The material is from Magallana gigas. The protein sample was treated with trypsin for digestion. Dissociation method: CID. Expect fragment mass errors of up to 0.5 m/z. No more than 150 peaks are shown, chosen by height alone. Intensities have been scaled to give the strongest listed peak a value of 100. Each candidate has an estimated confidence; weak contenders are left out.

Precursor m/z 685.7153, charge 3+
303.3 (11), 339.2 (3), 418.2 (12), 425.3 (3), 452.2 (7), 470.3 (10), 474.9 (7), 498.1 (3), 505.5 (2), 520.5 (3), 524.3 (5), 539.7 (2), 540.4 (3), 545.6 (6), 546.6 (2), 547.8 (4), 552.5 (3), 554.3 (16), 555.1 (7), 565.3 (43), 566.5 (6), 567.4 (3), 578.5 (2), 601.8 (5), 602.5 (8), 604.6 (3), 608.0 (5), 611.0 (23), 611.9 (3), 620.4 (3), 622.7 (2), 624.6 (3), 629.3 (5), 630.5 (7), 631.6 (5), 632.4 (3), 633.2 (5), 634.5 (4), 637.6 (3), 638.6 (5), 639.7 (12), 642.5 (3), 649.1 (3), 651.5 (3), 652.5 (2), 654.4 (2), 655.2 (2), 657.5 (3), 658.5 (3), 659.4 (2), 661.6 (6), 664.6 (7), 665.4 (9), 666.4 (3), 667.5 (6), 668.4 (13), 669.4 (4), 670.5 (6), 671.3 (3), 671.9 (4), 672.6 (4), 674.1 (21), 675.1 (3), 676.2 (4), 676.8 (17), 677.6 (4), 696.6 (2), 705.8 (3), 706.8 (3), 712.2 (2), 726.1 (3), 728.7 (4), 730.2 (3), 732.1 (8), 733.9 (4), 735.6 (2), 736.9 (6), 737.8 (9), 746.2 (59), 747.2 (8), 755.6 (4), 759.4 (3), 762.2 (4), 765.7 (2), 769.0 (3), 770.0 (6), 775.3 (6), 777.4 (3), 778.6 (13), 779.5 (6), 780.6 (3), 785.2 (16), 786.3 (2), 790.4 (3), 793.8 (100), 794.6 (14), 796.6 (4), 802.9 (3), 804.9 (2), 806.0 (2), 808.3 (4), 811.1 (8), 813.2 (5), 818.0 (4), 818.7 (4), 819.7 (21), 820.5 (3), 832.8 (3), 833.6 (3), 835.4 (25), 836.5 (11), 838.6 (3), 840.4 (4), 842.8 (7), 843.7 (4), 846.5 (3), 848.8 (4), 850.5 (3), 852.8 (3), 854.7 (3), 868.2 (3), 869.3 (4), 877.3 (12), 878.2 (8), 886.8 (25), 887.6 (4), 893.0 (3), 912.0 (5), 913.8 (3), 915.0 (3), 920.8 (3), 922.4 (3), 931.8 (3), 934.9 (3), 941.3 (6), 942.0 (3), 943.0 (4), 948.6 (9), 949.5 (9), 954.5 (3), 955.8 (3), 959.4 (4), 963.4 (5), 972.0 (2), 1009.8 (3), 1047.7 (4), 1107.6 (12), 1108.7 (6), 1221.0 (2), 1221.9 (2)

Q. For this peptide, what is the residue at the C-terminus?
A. Arginine (R)

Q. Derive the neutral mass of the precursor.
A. The calculation (m/z − 1.00728) × 3 returns 2054.124 Da.

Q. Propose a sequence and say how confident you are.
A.
* LGISVPGRDIVIGNVFDQR (99%)

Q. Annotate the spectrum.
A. 793.8 = y14++, 746.2 = b15++, 565.3 = y4, 835.4 = y7, 886.8 = y16++, 611.0 = b12++, 819.7 = b16++, 554.3 = b11++, 778.6 = y6, 639.7 = b13++, 877.3 = b17++, 1107.6 = b11, 418.2 = y3, 303.3 = y2, 836.5 = y7 isotope, 470.3 = b5, 948.6 = y8, 566.5 = y4 isotope, 1108.7 = b11 isotope, 779.5 = y6 isotope